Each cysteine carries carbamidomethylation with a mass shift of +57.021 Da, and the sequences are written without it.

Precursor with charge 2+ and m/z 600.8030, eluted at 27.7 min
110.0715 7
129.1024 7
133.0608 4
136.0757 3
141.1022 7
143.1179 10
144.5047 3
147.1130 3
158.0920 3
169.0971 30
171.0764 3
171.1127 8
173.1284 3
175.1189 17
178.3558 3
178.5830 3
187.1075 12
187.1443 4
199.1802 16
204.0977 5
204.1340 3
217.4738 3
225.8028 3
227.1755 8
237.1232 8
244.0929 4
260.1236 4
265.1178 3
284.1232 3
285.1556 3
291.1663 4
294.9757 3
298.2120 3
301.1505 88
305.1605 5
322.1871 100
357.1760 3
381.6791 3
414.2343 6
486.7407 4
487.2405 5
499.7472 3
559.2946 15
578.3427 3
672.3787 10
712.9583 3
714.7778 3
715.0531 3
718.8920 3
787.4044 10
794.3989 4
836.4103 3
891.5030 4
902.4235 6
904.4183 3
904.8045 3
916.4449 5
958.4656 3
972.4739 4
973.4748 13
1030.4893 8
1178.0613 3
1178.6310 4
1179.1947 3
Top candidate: VANEDLGNVNR
Confidence in the match: 0.99
Other candidates: none close
Mods: none
Calculated monoisotopic mass: 1199.5895 Da
Precursor mass error: +1.7 ppm
Bonds covered: 6 of 10
Source protein: Fructose-bisphosphate aldolase (A0A0F7SJ72)
Location: 349-359
Organism: Phaffia rhodozyma
Neutral mass: 1199.591 Da
Residues the ladder does not order: V1-A2, G7-N10
Explained peaks: 175.12: y1 | 559.29: y5 | 787.40: y7 | 143.12: a2 | 672.38: y6 | 1030.49: y9 | 171.11: b2 | 916.44: y8 | 285.16: b3 | 158.09: y1-NH3

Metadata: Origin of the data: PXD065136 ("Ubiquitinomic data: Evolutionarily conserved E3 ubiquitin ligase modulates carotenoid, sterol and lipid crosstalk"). The sample originates from Phaffia rhodozyma. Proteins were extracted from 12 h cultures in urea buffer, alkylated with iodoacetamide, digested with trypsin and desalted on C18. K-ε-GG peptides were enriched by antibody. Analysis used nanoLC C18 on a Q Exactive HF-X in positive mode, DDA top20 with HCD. Sample details: strain: CBS 6938; genotype: wild type; material: cells; time: 12 h culture; extract: K-ε-GG ubiquitin remnant peptide enrichment. The protease here was trypsin. The mass spectrometer used was Q Exactive HF-X, with HCD as the fragmentation method.